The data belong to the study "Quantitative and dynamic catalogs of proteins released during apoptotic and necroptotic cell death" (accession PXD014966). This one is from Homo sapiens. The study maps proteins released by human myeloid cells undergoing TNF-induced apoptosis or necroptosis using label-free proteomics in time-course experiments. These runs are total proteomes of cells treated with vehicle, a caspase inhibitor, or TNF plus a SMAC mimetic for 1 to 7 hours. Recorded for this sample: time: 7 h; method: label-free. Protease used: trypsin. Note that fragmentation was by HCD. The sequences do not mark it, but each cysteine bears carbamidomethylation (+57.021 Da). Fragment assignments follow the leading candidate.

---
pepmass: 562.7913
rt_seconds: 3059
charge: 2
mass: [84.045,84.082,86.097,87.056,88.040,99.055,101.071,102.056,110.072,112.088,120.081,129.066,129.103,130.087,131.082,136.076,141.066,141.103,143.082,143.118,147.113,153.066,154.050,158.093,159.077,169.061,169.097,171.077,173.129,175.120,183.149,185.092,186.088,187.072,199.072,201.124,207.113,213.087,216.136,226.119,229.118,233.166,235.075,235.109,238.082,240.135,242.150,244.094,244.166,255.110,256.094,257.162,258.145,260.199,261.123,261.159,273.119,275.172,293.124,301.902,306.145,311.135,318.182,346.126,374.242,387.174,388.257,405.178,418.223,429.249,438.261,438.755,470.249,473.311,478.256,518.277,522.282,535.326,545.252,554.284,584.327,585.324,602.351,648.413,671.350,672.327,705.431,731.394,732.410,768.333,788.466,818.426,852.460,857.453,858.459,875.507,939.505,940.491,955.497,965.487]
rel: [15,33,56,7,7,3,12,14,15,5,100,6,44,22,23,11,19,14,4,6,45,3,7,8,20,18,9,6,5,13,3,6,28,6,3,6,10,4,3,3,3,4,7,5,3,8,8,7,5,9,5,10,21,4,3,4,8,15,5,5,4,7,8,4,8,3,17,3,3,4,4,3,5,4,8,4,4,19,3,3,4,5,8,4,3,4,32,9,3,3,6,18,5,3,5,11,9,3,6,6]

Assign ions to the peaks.
84.045 (Q-NH3 immonium), 84.082 (K-NH3 immonium), 86.097 (L/I immonium), 87.056 (N immonium), 101.071 (Q immonium), 120.081 (F immonium), 129.103 (y1-H2O), 130.087 (y1-NH3), 147.113 (y1), 158.093 (a2), 169.061 (b2-NH3), 186.088 (b2), 233.166 (int LF-CO), 235.075 (int SM(ox)), 242.150 (int LQ), 255.110 (b3-H2O), 256.094 (b3-NH3), 257.162 (y2-H2O), 258.145 (y2-NH3), 261.159 (int LF), 273.119 (b3), 275.172 (y2), 318.182 (int GLF), 388.257 (y3), 418.223 (y7-NH3++), 470.249 (y8++), 518.277 (y9-H2O++), 535.326 (y4), 554.284 (prec-NH3++), 648.413 (y5), 705.431 (y6), 788.466 (y7-CH4SO), 852.460 (y7), 875.507 (y8-CH4SO), 939.505 (y8)

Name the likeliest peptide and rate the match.
ANSM(ox)GLFLQK [high, 99%]